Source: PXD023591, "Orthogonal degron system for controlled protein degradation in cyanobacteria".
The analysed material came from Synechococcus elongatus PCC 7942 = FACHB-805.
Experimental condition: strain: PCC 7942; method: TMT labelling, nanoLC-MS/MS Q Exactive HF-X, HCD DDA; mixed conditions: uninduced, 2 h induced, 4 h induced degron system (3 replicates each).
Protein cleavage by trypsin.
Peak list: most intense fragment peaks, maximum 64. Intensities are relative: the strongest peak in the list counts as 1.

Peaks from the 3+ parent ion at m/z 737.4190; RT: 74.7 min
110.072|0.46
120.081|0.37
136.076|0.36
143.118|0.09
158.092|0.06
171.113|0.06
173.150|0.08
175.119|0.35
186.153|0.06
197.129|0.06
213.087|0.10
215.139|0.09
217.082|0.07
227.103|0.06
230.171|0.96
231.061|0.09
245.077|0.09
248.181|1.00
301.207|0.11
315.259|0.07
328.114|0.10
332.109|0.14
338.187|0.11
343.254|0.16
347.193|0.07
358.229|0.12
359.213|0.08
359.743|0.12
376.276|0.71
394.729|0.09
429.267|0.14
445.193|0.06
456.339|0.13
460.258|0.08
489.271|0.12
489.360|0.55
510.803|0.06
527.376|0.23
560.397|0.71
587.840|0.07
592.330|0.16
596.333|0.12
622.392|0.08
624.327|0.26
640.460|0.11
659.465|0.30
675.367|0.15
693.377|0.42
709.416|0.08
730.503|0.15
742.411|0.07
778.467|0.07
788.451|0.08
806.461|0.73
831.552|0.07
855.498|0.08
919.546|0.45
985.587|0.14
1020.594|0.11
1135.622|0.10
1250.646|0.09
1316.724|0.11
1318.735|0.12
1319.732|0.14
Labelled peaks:
376.276 → y1+ +K(tmt)
489.360 → y2+ +L
560.397 → y3+ +A
659.465 → y4+ +V
730.503 → y5+ +A
831.552 → y6+ +T
301.207 → b1+ +(tmt)-A
429.267 → b2+ +Q
592.330 → b3+ +Y
693.377 → b4+ +T
806.461 → b5+ +L
919.546 → b6+ +L
1020.594 → b7+ +T
1135.622 → b8+ +D
1250.646 → b9+ +D
675.367 → b4-H2O+
788.451 → b5-H2O+
778.467 → a5+
143.118 → internal AV-CO
171.113 → internal AV
197.129 → internal TL-H2O
215.139 → internal TL
217.082 → internal TD
231.061 → internal DD
245.077 → internal DE
332.109 → internal TDD
445.193 → internal LTDD
136.076 → Y immonium
230.171 → intact tag
Peptide: (tmt)-AQYTLLTDDETAVALK(tmt)
Conf.: firm, 99%
Modified residues: a TMT 6/10/11-plex tag on the N-terminus and a TMT 6/10/11-plex tag on K16
Error: +4.7 ppm
Share of listed intensity explained: 57%
Bonds covered: 15 of 15
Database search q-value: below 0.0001
Protein match: HNH nuclease domain-containing protein (Synpcc7942_2307, Q31KT2)
Protein positions: 2-17
Residues the ladder does not order: none
Another precursor seems to contribute: (tmt)-AGMPVGLMVTLR (2+), giving y1+ 175.119, b2+ 358.229, b3+ 489.271, b6+ 742.411, b7+ 855.498, y9+ 985.587